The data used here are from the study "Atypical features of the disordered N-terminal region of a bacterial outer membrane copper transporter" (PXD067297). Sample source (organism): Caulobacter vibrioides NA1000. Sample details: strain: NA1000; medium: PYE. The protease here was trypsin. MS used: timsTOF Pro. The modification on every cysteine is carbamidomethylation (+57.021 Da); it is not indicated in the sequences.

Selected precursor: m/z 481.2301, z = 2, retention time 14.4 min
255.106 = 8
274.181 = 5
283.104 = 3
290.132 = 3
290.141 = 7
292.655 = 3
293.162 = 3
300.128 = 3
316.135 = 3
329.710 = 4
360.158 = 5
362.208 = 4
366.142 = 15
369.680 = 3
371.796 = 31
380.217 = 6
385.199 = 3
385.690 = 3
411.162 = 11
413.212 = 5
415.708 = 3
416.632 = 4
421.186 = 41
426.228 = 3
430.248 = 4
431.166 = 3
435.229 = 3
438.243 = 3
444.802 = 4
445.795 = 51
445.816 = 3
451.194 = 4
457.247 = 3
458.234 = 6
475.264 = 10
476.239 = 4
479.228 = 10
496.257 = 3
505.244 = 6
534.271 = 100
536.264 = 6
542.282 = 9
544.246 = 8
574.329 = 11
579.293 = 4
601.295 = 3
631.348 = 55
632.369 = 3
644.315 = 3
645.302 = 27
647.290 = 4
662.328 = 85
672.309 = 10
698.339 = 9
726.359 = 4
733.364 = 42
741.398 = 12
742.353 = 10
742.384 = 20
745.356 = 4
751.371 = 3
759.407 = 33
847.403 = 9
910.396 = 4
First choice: GGNAQLMDR, 99%
Modified residues: none | Calculated mass: 960.4447 Da | Intensity explained: 45% | Bonds covered: 6 of 8 | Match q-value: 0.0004 | Protein: Large ribosomal subunit protein bL31 (rpmE, B8H4M5) | Location: 49-57 | Observed mass: 960.446 Da | Order not shown by the fragments: D8-R9
What each peak is: 283.104 is b4-NH3, 290.141 is y2, 300.128 is b4, 360.158 is int. LMD, 411.162 is b5-NH3, 421.186 is y3, 534.271 is y4, 644.315 is y5-H2O, 645.302 is y5-NH3, 662.328 is y5, 672.309 is b7, 733.364 is y6, 847.403 is y7